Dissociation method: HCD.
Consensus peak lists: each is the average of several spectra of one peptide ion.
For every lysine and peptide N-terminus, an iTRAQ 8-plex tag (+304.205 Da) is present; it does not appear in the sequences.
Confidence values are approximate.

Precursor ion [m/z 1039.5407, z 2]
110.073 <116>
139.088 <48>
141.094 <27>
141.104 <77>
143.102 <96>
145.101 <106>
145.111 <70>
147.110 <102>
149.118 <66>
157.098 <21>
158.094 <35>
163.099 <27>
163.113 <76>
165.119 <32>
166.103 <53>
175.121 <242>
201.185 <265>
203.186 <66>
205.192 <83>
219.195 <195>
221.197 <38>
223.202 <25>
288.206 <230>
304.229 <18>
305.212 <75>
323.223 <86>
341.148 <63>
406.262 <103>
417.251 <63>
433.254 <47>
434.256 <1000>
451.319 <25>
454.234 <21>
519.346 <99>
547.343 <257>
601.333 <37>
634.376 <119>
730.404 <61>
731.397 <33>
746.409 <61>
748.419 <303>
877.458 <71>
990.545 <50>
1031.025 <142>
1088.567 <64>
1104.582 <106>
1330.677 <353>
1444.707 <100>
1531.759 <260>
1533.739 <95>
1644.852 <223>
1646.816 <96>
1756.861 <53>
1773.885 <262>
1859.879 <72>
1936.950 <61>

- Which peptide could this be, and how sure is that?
  EISNPENLMLSEELR
Estimated confidence: 99%

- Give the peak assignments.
  y_1 +R	175.121
y_2 +L	288.206
y_3 +E	417.251
y_6 +LSE	746.409
y_7 +M	877.458
y_8 +L	990.545
y_9 +N	1104.582
y_11 +PE	1330.677
y_12 +N	1444.707
y_13 +S	1531.759
y_14 +I	1644.852
b_1 +E	434.256
b_2 +I	547.343
b_3 +S	634.376
b_4 +N	748.419
b_7 +PEN	1088.567
y_1-NH3	158.094
b_4-H2O	730.404
b_4-NH3	731.397
b_13-NH3	1773.885
a_1	406.262
a_2	519.346
precursor-NH3^2+	1031.025
internal-NPE	341.148
internal-PENL	454.234
whole tag	305.212

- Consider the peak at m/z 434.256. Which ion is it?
  Identity of m/z 434.256: b_1 - the first residue (E), charge 1+.